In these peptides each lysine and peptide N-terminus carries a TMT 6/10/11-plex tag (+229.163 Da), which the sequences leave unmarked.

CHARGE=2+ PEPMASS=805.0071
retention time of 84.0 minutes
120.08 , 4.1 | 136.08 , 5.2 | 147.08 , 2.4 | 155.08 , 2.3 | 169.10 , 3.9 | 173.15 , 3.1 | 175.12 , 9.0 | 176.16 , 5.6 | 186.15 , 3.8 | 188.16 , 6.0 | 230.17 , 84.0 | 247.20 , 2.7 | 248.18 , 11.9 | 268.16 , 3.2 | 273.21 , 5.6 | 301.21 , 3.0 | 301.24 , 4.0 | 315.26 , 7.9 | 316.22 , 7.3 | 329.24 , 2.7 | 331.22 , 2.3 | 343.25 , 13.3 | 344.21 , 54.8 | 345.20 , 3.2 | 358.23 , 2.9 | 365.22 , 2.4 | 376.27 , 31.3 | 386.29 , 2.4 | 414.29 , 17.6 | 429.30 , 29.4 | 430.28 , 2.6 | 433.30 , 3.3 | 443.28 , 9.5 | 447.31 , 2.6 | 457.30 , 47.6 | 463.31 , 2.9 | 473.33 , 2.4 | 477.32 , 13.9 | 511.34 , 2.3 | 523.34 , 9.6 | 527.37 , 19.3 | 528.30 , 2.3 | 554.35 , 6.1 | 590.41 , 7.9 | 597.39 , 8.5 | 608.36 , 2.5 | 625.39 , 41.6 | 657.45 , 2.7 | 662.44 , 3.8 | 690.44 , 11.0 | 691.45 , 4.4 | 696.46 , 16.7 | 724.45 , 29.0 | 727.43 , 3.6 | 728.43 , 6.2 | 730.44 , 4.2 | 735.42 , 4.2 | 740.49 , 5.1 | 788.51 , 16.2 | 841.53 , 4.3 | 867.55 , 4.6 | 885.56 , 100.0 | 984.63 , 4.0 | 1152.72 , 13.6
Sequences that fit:
1. NLPAVPPTLTK, probability 99%
Matched intensity: 72%
Cleavages seen: 10 of 10
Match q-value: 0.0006
From protein: Protein suppressor of forked (su(f), P25991)
Residues: 234-244
Protein's organism: Drosophila melanogaster
Residues the ladder does not order: none
Explained peaks: y1 = 376.27, y2 = 477.32, y3 = 590.41, y4 = 691.45, y5 = 788.51, y6 = 885.56, y6^2+ = 443.28, y7 = 984.63, y9 = 1152.72, b1 = 344.21, b2 = 457.30, b3 = 554.35, b4 = 625.39, b5 = 724.45, y6-18 = 867.55, b4-17 = 608.36, a1 = 316.22, a2 = 429.30, a4 = 597.39, a5 = 696.46, int. PA = 169.10, int. PAV = 268.16, int. PAVP = 365.22, tag ion = 230.17

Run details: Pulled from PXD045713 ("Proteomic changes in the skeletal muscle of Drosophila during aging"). The sample material stems from Drosophila melanogaster. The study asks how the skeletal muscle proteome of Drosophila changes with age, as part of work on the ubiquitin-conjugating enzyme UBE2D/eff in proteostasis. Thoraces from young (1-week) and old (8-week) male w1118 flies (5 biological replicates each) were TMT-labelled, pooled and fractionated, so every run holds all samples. Conditions of this sample: run type: fraction series; strain: w1118; material: thorax (skeletal muscle), male; mixed conditions: age 1 week and 8 weeks; fraction: 4. Proteins were subjected to digestion with trypsin. Fragment spectra were generated by HCD and measured on Orbitrap Fusion.